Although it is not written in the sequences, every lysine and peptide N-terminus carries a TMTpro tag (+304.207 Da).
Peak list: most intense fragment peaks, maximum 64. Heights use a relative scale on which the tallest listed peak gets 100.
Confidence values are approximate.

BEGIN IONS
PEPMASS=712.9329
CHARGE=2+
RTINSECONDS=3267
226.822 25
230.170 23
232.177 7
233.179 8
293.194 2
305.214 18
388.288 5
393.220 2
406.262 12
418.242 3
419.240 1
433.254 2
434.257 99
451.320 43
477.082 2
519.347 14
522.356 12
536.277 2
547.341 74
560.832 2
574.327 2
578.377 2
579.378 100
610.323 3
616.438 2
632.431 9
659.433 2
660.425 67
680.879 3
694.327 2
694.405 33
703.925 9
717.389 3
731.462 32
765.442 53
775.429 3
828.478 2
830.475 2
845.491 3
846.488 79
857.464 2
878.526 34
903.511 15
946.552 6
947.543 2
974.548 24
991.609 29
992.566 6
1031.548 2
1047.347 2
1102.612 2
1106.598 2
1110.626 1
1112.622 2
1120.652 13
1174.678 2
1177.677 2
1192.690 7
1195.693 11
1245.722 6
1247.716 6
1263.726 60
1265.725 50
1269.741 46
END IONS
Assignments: 451.320 y1, 522.356 y2, 579.378 y3, 694.405 y4, 765.442 y5, 878.526 y6, 991.609 y7, 434.257 b1, 547.341 b2, 660.425 b3, 731.462 b4, 846.488 b5, 903.511 b6, 974.548 b7, 828.478 b5-H2O, 406.262 a1, 519.347 a2, 632.431 a3, 946.552 a7, 703.925 p-H2O^2, 305.214 tag ion
Assignment: EIIADGAK
Estimated confidence: 99%
Error: -1.4 ppm; Matched intensity: 70%; Bond coverage: 7 of 7; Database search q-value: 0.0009; Observed mass: 1423.851 Da; Residues the ladder does not order: none

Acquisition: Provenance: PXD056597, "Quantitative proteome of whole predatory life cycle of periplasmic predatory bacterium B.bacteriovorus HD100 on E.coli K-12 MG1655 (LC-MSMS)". This sample is of Bdellovibrio bacteriovorus HD100 origin. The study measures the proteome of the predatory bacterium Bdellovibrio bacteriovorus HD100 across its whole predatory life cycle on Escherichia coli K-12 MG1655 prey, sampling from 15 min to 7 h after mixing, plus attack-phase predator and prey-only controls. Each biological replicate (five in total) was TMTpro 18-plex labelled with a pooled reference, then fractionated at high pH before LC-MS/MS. Conditions of this sample: strain: HD100 and K-12 MG1655; material: cell pellet; genotype: wild type; medium: Ca/HEPES buffer. Protease used: trypsin. Acquired on Orbitrap Fusion Lumos.